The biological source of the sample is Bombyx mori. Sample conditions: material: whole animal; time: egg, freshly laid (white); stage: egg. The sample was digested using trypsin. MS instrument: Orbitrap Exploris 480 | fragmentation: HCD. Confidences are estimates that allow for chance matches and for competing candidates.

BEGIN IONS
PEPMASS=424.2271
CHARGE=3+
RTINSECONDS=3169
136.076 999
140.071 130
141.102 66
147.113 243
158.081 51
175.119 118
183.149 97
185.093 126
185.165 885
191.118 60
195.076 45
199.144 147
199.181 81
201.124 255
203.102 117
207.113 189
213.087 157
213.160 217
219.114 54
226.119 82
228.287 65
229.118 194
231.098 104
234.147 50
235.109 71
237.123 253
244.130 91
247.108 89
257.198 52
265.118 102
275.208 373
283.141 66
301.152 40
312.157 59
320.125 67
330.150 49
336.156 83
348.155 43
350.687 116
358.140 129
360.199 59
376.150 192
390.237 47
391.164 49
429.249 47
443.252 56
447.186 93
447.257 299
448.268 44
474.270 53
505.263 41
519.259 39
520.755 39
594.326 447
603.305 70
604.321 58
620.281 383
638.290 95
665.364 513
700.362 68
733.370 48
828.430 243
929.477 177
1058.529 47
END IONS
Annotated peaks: y(1) = 147.113, y(2) = 275.208, y(3) = 390.237, y(4) = 447.257, y(5) = 594.326, y(6) = 665.364, y(7) = 828.430, y(8) = 929.477, y(9) = 1058.529, b(2) = 213.160, b(4) = 443.252, y(2)-H2O = 257.198, y(4)-H2O = 429.249, y(9)-H2O++ = 520.755, a(2) = 185.165, int(AF-CO) = 191.118, int(VE-CO) = 201.124, int(ET-CO) = 203.102, int(YA-CO) = 207.113, int(ET-H2O) = 213.087, int(AF) = 219.114, int(VE) = 229.118, int(ET) = 231.098, int(YA) = 235.109, int(TY-CO) = 237.123, int(DK) = 244.130, int(TY-H2O) = 247.108, int(TY) = 265.118, int(GDK) = 301.152, int(FGD) = 320.125, int(TYA) = 336.156, int(AFGD) = 391.164, immonium Y = 136.076
Potential peptides:
- LVETYAFGDKK 0.99
Mods: none | Molecular formula: C59H91N13O18 | Monoisotopic mass: 1269.6605 Da | Precursor error: -0.8 ppm | Matched intensity: 71% | Bonds covered: 9 of 10 | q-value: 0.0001